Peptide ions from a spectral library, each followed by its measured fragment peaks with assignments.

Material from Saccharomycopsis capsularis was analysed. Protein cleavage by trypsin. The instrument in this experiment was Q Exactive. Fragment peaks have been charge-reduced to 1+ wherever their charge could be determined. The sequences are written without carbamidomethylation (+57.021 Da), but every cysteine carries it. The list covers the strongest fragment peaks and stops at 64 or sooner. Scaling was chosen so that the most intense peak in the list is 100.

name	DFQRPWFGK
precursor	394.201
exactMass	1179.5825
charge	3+
│ mass/charge │ Rel. Int. (%) │ assignment │
│ 101.071 │ 5 │ imm(Q) │
│ 101.107 │ 2 │ imm(K) │
│ 103.054 │ 4 │  │
│ 110.071 │ 6 │  │
│ 112.087 │ 3 │ imm(R-17) │
│ 120.080 │ 100 │ imm(F) │
│ 125.071 │ 2 │  │
│ 129.102 │ 42 │ y1-18 │
│ 130.065 │ 16 │  │
│ 130.086 │ 23 │ y1-17 │
│ 132.081 │ 3 │  │
│ 136.075 │ 7 │  │
│ 141.102 │ 4 │  │
│ 144.080 │ 2 │  │
│ 145.059 │ 2 │  │
│ 147.112 │ 19 │ y1 │
│ 159.091 │ 5 │ imm(W) │
│ 169.096 │ 2 │  │
│ 170.060 │ 3 │  │
│ 172.075 │ 7 │  │
│ 175.086 │ 25 │  │
│ 175.119 │ 6 │  │
│ 186.123 │ 11 │ y2-18 │
│ 187.106 │ 3 │ y2-17 │
│ 190.086 │ 8 │  │
│ 200.071 │ 5 │  │
│ 201.122 │ 4 │  │
│ 204.133 │ 26 │ y2 │
│ 217.096 │ 8 │  │
│ 232.111 │ 4 │  │
│ 235.107 │ 78 │ a2 │
│ 236.085 │ 6 │  │
│ 245.091 │ 7 │ b2-18 │
│ 256.143 │ 5 │ int. PW-28 │
│ 263.100 │ 3 │ b2 │
│ 268.139 │ 18 │  │
│ 272.078 │ 6 │  │
│ 284.138 │ 6 │ int. PW │
│ 285.166 │ 10 │ int. QR │
│ 317.671 │ 4 │ y5^2+ │
│ 351.201 │ 19 │ y3 │
│ 354.668 │ 2 │  │
│ 356.125 │ 2 │  │
│ 376.846 │ 2 │  │
│ 377.137 │ 2 │  │
│ 387.143 │ 2 │  │
│ 409.217 │ 9 │  │
│ 523.273 │ 4 │  │
│ 538.782 │ 3 │  │
│ 540.299 │ 4 │  │
│ 552.272 │ 3 │  │
│ 568.299 │ 8 │ int. QRPW │
│ 634.328 │ 4 │ y5 │
│ 682.251 │ 4 │  │
│ 687.369 │ 6 │  │
│ 688.353 │ 3 │  │
│ 699.275 │ 5 │  │
│ 715.361 │ 2 │  │
│ 745.393 │ 2 │  │
│ 772.384 │ 4 │  │
│ 773.370 │ 3 │  │
│ 790.431 │ 13 │ y6 │
│ 901.466 │ 27 │ y7-17 │
│ 918.490 │ 28 │ y7 │
Match probability: 0.99

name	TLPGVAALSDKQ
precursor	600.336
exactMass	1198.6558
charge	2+
│ mass/charge │ Rel. Int. (%) │ assignment │
│ 101.071 │ 7 │ imm(Q) │
│ 115.623 │ 2 │  │
│ 120.080 │ 8 │  │
│ 127.086 │ 7 │ int. PG-28 │
│ 129.102 │ 43 │  │
│ 130.050 │ 13 │ y1-17 │
│ 130.086 │ 3 │  │
│ 136.075 │ 6 │  │
│ 141.101 │ 2 │  │
│ 142.122 │ 2 │  │
│ 143.117 │ 5 │ int. VA-28 │
│ 147.076 │ 27 │ y1 │
│ 147.112 │ 5 │  │
│ 155.080 │ 67 │ int. PG │
│ 169.096 │ 7 │  │
│ 171.112 │ 2 │ int. VA │
│ 172.107 │ 5 │  │
│ 182.257 │ 2 │  │
│ 182.574 │ 2 │  │
│ 183.149 │ 3 │ int. LP-28 │
│ 185.127 │ 3 │ int. AL │
│ 187.143 │ 100 │ a2 │
│ 211.144 │ 4 │ int. LP │
│ 215.138 │ 18 │ b2 │
│ 217.133 │ 8 │  │
│ 226.118 │ 11 │  │
│ 226.153 │ 15 │  │
│ 244.128 │ 9 │ int. DK │
│ 245.127 │ 8 │  │
│ 254.149 │ 42 │ int. PGV │
│ 275.169 │ 18 │ y2 │
│ 282.181 │ 2 │  │
│ 284.175 │ 2 │  │
│ 297.155 │ 4 │  │
│ 297.191 │ 7 │  │
│ 313.149 │ 5 │ int. SDK-18 │
│ 315.514 │ 2 │  │
│ 325.187 │ 19 │ int. PGVA │
│ 331.159 │ 10 │ int. SDK │
│ 357.141 │ 4 │  │
│ 368.228 │ 8 │  │
│ 390.197 │ 5 │ y3 │
│ 396.222 │ 20 │ int. PGVAA │
│ 442.245 │ 4 │  │
│ 444.242 │ 4 │ int. LSDK │
│ 458.224 │ 2 │  │
│ 477.227 │ 18 │ y4 │
│ 481.308 │ 7 │  │
│ 484.259 │ 3 │ y10-18^2+ │
│ 484.755 │ 4 │ y10-17^2+ │
│ 509.303 │ 10 │ int. PGVAAL │
│ 515.280 │ 2 │  │
│ 586.320 │ 3 │  │
│ 590.311 │ 17 │ y5 │
│ 602.309 │ 10 │  │
│ 661.346 │ 21 │ y6 │
│ 711.359 │ 8 │  │
│ 732.382 │ 29 │ y7 │
│ 831.446 │ 3 │ y8 │
│ 839.451 │ 12 │  │
│ 883.478 │ 4 │  │
│ 888.473 │ 16 │ y9 │
│ 889.463 │ 4 │  │
│ 985.525 │ 83 │ y10 │
Match probability: 0.99

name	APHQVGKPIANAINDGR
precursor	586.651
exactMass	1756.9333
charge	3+
│ mass/charge │ Rel. Int. (%) │ assignment │
│ 110.071 │ 95 │ imm(H) │
│ 129.102 │ 60 │  │
│ 136.076 │ 6 │  │
│ 138.067 │ 8 │  │
│ 141.102 │ 25 │ a2 │
│ 143.118 │ 7 │  │
│ 147.113 │ 10 │  │
│ 155.093 │ 17 │  │
│ 158.092 │ 16 │ y1-17 │
│ 166.060 │ 6 │  │
│ 169.097 │ 13 │ b2 │
│ 169.133 │ 6 │  │
│ 171.076 │ 11 │  │
│ 175.119 │ 13 │ y1 │
│ 183.113 │ 7 │  │
│ 183.148 │ 61 │ int. PI-28 │
│ 186.087 │ 10 │ int. AN │
│ 186.123 │ 31 │ int. GK │
│ 187.108 │ 9 │  │
│ 200.139 │ 12 │ int. QV-28 │
│ 211.143 │ 19 │ int. PI │
│ 215.100 │ 7 │  │
│ 228.134 │ 14 │ int. QV │
│ 232.139 │ 100 │ y2 │
│ 235.118 │ 25 │ int. PH │
│ 240.097 │ 6 │  │
│ 244.129 │ 5 │  │
│ 248.114 │ 9 │  │
│ 249.098 │ 21 │  │
│ 266.123 │ 42 │ int. HQ │
│ 282.181 │ 8 │ int. PIA │
│ 288.145 │ 19 │ b3-18 │
│ 306.155 │ 12 │ b3 │
│ 322.188 │ 6 │  │
│ 347.178 │ 8 │  │
│ 365.193 │ 16 │ int. HQV │
│ 380.726 │ 8 │  │
│ 439.240 │ 7 │  │
│ 461.207 │ 29 │ y4 │
│ 518.940 │ 8 │  │
│ 527.227 │ 6 │  │
│ 533.283 │ 10 │ b5 │
│ 550.308 │ 12 │  │
│ 562.282 │ 6 │  │
│ 564.749 │ 7 │  │
│ 574.293 │ 43 │ y5 │
│ 621.339 │ 6 │  │
│ 645.328 │ 32 │ y6 │
│ 647.362 │ 15 │ int. PHQVGK │
│ 662.304 │ 22 │  │
│ 662.867 │ 8 │ y13^2+ │
│ 718.385 │ 11 │ b7 │
│ 732.451 │ 28 │  │
│ 759.369 │ 48 │ y7 │
│ 803.486 │ 14 │  │
│ 830.407 │ 73 │ y8 │
│ 858.427 │ 11 │  │
│ 916.406 │ 10 │  │
│ 943.488 │ 9 │ y9 │
│ 1040.543 │ 26 │  │
│ 1040.550 │ 57 │ y10 │
│ 1083.462 │ 9 │  │
│ 1172.642 │ 43 │  │
│ 1589.848 │ 38 │ y15 │
Match probability: 0.99